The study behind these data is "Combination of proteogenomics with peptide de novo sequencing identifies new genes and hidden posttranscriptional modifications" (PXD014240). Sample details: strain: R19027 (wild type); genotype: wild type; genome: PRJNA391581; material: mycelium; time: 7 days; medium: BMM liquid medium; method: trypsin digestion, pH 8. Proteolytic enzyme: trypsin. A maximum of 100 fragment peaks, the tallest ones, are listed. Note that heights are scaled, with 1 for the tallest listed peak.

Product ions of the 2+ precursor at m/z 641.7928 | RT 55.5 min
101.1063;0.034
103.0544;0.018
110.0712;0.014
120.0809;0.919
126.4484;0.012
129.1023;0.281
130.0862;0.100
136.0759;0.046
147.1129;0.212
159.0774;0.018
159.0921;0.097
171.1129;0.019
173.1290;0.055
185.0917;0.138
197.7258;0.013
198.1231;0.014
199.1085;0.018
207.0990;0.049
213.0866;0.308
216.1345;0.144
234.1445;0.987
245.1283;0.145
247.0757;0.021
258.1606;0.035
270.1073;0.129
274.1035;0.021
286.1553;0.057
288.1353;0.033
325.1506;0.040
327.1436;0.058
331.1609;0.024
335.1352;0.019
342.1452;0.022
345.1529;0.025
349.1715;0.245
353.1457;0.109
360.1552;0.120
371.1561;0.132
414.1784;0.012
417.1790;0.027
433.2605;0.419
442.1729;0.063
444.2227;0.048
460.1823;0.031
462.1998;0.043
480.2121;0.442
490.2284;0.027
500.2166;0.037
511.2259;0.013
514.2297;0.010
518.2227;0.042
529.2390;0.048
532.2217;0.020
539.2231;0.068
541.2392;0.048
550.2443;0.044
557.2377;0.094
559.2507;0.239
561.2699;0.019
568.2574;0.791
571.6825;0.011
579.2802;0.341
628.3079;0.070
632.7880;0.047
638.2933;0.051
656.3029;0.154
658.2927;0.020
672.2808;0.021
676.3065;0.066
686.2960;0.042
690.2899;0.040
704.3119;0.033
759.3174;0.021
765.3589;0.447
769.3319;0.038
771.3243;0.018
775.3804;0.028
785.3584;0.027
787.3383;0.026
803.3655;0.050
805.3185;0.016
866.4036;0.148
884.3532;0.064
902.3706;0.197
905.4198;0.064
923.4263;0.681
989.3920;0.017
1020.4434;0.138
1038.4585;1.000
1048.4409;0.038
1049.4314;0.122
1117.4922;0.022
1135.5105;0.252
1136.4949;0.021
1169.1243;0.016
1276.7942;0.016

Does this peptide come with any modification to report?
No modification to report.

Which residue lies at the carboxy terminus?
Lysine, K.

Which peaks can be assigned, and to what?
101.1063 -> immonium K | 120.0809 -> immonium F | 129.1023 -> y1-18 | 130.0862 -> y1-17 | 147.1129 -> y1 | 159.0774 -> int GT | 159.0921 -> immonium W | 185.0917 -> int PD-28 | 213.0866 -> int PD | 216.1345 -> y2-18 | 234.1445 -> y2 | 245.1283 -> b2 | 247.0757 -> int MD | 258.1606 -> int WV-28 | 270.1073 -> int PDG | 274.1035 -> int DGT | 286.1553 -> int WV | 288.1353 -> int TW | 327.1436 -> int GTW-18 | 331.1609 -> y3-18 | 342.1452 -> b3-18 | 345.1529 -> int GTW | 349.1715 -> y3 | 360.1552 -> b3 | 371.1561 -> int PDGT | 417.1790 -> b4 | 444.2227 -> int GTWV | 460.1823 -> int DGTW | 462.1998 -> y4-18 | 480.2121 -> y4 | 490.2284 -> a5 | 500.2166 -> b5-18 | 518.2227 -> b5 | 532.2217 -> int WVMD | 557.2377 -> int PDGTW | 559.2507 -> y10-18^2+ | 561.2699 -> y5-18 | 568.2574 -> y10^2+ | 579.2802 -> y5 | 632.7880 -> prec-18^2+ | 656.3029 -> int PDGTWV | 676.3065 -> a6 | 686.2960 -> b6-18 | 704.3119 -> b6 | 765.3589 -> y6 | 775.3804 -> a7 | 785.3584 -> b7-18 | 803.3655 -> b7 | 866.4036 -> y7 | 905.4198 -> y8-18 | 923.4263 -> y8 | 1020.4434 -> y9-18 | 1038.4585 -> y9 | 1049.4314 -> b9 | 1117.4922 -> y10-18 | 1135.5105 -> y10

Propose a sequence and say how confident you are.
#1 FPDGTWVMDSK [99%]

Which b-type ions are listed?
b2, b3, b4, b5, b6, b7 and b9.